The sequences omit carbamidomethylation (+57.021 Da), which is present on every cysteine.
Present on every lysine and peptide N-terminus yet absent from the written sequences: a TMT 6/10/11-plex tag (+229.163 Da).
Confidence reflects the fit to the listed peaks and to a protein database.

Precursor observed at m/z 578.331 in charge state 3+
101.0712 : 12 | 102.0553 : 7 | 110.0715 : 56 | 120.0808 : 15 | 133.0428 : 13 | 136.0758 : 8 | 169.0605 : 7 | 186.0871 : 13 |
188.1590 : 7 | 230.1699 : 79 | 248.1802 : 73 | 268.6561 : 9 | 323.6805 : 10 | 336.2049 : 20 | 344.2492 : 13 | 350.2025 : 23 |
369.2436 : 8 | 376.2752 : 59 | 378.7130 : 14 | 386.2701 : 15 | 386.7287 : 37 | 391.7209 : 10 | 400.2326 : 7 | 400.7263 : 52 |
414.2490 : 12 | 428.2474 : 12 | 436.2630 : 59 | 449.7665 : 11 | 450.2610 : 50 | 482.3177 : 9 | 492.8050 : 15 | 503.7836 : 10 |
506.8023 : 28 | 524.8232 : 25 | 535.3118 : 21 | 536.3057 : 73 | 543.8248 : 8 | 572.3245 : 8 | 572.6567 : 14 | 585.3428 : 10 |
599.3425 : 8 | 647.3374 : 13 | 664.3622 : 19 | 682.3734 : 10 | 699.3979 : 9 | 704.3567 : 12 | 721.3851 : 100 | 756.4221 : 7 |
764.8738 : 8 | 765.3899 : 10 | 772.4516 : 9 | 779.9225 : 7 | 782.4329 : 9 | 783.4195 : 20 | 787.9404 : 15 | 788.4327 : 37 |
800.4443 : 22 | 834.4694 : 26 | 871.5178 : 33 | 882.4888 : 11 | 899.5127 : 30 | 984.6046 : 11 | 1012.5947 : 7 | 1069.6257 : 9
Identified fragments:
376.2752: y1
536.3057: y2
268.6561: y2(2+)
664.3622: y3
721.3851: y4
834.4694: y5
386.2701: b1
699.3979: b4
350.2025: b4(2+)
800.4443: b5
400.7263: b5(2+)
899.5127: b6
450.2610: b6(2+)
1012.5947: b7
506.8023: b7(2+)
1069.6257: b8
535.3118: b8(2+)
599.3425: b9(2+)
647.3374: y3-17
704.3567: y4-17
682.3734: b4-17
782.4329: b5-18
783.4195: b5-17
391.7209: b5-18(2+)
882.4888: b6-17
772.4516: a5
871.5178: a6
984.6046: a7
572.3245: precursor-18(3+)
572.6567: precursor-17(3+)
186.0871: internal-GQ
101.0712: imm Q
102.0553: imm E
133.0428: imm C(cam)
230.1699: intact tag
Best match: RPSETVIGQCK - secure
Chemical formula: C68[13C]8H131N19[15N]2O22S; Calculated mass: 1731.9707 Da; Intensity explained: 61%; Cleavages seen: 8 of 10; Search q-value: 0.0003

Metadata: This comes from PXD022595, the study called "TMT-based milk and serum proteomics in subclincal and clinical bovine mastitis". This sample is of Bos taurus origin. BCA protein assay; 35 µg protein reduced (DTT), alkylated (IAA), acetone-precipitated, trypsin-digested; TMT sixplex labelling with pooled internal standard; DDA LC-MS/MS on Q Exactive. Sample details: material: serum. For digestion, trypsin was used. Recorded on Q Exactive.